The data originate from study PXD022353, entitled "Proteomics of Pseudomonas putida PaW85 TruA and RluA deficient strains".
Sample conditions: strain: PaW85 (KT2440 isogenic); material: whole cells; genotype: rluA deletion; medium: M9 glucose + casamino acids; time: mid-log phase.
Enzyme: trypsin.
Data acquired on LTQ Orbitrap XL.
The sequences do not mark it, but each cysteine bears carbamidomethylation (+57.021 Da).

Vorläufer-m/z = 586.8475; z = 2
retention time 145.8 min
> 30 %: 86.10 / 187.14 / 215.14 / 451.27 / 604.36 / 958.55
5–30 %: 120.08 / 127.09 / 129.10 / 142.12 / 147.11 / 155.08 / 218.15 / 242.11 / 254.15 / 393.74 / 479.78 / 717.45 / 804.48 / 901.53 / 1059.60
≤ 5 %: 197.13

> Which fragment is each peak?
y1 +K = 147.11, y2 +A = 218.15, y6 = 604.36, y7 +L = 717.45, y8 +S = 804.48, y9 +P = 901.53, y9++ = 451.27, y10 +G = 958.55, y10++ = 479.78, y11 +T = 1059.60, b2 +LT = 215.14, y1-H2O = 129.10, y8-H2O++ = 393.74, b2-H2O = 197.13, b3-H2O = 254.15, a2 = 187.14, internal GP-CO = 127.09, internal GP = 155.08, internal GPS = 242.11, L/I immonium = 86.10

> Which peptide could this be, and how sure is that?
LTGPSLSSLVAK - very high

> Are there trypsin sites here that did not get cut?
None present.

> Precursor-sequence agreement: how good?
The calculated m/z is 586.8479, so the error is -0.7 ppm.